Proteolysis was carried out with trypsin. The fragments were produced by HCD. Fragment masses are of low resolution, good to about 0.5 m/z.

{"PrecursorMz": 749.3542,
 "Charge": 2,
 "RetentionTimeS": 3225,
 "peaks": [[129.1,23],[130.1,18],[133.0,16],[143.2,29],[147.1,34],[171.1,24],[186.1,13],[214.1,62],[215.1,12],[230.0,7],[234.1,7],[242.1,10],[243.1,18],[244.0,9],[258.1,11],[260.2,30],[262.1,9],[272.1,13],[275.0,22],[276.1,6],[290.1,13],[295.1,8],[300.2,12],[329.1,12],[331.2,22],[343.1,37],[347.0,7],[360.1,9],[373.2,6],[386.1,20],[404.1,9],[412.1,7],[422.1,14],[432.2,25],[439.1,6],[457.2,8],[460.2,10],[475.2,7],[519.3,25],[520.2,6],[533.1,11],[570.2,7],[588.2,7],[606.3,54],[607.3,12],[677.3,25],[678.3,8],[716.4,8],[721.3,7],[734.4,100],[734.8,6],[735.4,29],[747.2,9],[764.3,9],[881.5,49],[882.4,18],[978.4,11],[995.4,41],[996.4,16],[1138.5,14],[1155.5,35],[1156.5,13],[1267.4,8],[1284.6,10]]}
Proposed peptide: [Carbamyl]-GLEC[Carbamidomethyl]NFGASSTALK
Estimated confidence: highly likely, 85%
Other candidates: none
Mods: carbamylation on the N-terminus and carbamidomethylation on C4 | Formula: C62H100N18O23S | Calculated mass: 1496.6929 Da | Precursor error: +0.6 ppm | Share of listed intensity explained: 65% | Precursor neutral mass: 1496.694 Da
Ions assigned: {"y1 +K": 147.1, "y2 +L": 260.2, "y3 +A": 331.2, "y4 +T": 432.2, "y5 +S": 519.3, "y6 +S": 606.3, "y7 +A": 677.3, "y8 +G": 734.4, "y9 +F": 881.5, "y10 +N": 995.4, "y11 +C[Carbamidomethyl]": 1155.5, "y12 +E": 1284.6, "b2 +[Carbamyl]-GL": 214.1, "b3 +E": 343.1, "b6 +C[Carbamidomethyl]NF": 764.3, "y1-H2O": 129.1, "y2-H2O": 242.1, "y6-H2O": 588.2, "y8-H2O": 716.4, "y10-NH3": 978.4, "y11-NH3": 1138.5, "y12-NH3": 1267.4, "b6-NH3": 747.2, "a2": 186.1, "a4": 475.2, "y5 isotope": 520.2, "y6 isotope": 607.3, "y7 isotope": 678.3, "y9 isotope": 882.4, "y10 isotope": 996.4, "y11 isotope": 1156.5}